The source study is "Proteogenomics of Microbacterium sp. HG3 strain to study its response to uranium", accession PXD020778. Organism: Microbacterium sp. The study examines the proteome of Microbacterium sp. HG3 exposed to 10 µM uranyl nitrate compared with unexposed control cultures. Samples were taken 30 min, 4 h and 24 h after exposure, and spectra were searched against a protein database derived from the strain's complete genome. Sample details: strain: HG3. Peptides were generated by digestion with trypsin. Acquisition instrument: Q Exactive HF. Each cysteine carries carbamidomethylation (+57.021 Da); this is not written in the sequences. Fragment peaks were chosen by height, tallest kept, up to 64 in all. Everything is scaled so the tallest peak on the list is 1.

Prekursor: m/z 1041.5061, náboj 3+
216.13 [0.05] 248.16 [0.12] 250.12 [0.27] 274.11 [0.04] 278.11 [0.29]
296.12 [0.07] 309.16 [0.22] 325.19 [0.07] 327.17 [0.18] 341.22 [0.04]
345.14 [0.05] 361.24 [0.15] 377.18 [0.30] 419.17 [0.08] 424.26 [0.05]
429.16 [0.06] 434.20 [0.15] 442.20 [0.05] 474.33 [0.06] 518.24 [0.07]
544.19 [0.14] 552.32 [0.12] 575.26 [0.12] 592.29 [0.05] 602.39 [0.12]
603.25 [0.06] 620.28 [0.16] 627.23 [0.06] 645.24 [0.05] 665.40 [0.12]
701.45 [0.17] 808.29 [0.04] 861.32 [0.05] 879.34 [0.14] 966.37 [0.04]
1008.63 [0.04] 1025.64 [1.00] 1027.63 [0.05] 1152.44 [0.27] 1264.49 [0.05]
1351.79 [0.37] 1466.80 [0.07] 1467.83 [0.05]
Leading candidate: NYVGWPSEDDTYASADPTQPNIVQILTK, 90%
Elemental formula: C139H208N34O48; Theoretical neutral mass: 3121.4880 Da; Precursor mass error: +2.7 ppm; Share of listed intensity explained: 78%; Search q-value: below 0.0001
Explained peaks:
y9 1025.64
y12 1351.79
b3 377.18
b2 278.11
a2 250.12
int PTQ-H2O 309.16
int PTQ 327.17
y6 701.45
b5 620.28
y3 361.24
b4 434.20
int PSEDD 544.19
int PNIVQ 552.32
int PNIVQI 665.40
y2 248.16
y5 602.39
y13 1466.80
int PNI 325.19
y4 474.33
b5-NH3 603.25
int PSED 429.16
int PNIV 424.26
a5 592.29
int ASAD 345.14
b11 1264.49
int SAD 274.11
int IVQ 341.22